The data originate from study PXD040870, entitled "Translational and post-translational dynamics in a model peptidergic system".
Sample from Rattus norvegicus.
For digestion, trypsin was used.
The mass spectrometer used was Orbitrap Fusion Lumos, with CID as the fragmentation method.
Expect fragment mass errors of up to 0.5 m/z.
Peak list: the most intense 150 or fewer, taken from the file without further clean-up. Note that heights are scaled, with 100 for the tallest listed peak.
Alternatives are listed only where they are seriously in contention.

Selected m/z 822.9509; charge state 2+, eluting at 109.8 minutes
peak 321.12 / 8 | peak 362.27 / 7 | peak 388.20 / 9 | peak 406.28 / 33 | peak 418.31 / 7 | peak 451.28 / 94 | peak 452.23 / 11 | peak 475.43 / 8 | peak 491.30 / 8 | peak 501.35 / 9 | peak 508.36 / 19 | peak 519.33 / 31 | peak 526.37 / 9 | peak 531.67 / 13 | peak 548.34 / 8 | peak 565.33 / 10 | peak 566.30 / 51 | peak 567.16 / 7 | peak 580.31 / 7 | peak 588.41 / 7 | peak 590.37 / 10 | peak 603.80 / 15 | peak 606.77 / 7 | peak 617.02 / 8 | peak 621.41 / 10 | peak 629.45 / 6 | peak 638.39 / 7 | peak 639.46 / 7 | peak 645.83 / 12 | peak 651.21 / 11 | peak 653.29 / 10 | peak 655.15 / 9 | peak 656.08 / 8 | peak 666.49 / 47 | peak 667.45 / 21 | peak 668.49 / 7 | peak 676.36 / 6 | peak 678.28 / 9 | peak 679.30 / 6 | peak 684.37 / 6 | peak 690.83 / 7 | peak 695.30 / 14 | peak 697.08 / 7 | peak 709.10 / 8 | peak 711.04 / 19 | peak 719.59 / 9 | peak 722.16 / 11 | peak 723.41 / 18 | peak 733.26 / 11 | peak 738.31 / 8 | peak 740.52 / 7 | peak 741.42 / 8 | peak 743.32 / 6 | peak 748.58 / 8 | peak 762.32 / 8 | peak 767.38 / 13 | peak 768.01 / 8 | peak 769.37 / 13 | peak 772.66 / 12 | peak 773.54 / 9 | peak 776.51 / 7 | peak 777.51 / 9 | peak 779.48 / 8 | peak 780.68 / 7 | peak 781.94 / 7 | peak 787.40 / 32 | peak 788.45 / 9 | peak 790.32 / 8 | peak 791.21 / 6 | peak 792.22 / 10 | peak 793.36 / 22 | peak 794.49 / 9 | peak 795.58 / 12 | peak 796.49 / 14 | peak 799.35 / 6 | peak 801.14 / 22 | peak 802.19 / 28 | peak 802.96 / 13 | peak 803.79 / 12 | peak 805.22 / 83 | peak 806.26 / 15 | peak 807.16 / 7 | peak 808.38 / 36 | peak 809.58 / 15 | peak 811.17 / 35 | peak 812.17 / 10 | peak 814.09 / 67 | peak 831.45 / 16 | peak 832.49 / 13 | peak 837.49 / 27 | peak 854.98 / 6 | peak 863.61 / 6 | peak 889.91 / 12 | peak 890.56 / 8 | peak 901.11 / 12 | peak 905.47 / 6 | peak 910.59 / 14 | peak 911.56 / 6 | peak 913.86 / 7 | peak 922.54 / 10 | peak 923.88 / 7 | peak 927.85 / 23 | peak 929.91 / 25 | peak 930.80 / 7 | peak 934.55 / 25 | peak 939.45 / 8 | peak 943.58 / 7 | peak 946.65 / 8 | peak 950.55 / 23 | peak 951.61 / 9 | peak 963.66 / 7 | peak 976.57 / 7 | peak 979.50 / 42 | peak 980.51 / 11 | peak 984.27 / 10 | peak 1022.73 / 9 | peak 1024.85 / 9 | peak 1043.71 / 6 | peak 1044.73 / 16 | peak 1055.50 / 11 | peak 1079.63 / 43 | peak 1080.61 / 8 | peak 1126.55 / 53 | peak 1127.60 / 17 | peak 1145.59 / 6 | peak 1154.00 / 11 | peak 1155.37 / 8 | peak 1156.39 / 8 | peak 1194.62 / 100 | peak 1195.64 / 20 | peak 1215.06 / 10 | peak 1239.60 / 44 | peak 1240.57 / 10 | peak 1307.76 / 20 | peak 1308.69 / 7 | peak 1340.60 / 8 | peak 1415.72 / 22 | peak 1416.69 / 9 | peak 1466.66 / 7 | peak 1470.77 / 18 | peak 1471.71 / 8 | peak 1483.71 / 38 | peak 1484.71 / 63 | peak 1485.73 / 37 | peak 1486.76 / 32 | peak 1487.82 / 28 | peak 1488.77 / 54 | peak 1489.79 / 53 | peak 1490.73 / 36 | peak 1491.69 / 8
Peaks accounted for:
y3 451.28
y4 566.30
y5 695.30
y6 808.38
y7 922.54
y8 979.50
y9 1126.55
y10 1239.60
b1 406.28
b2 519.33
b3 666.49
b4 723.41
b5 837.49
b6 950.55
b7 1079.63
b8 1194.62
b9 1307.76
b10 1470.77
y2-17 321.12
y4-18 548.34
y5-17 678.28
y6-18 790.32
y7-17 905.47
b2-18 501.35
a2 491.30
a3 638.39
prec-18^2+ 814.09
y3 isotope 452.23
y4 isotope 567.16
b3 isotope 667.45
b6 isotope 951.61
y8 isotope 980.51
b7 isotope 1080.61
y9 isotope 1127.60
b8 isotope 1195.64
y10 isotope 1240.57
b9 isotope 1308.69
b10 isotope 1471.71
Candidate: (+304.21)-TIFGNIEDIYR, 99%
Modified residues: a TMTpro tag on the N-terminus | Formula: C69[13C]7H118N16[15N]2O22 | Monoisotopic mass: 1643.8844 Da | Precursor error: +1.8 ppm | Bond coverage: 10 of 10 | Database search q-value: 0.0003 | Residues the ladder does not order: none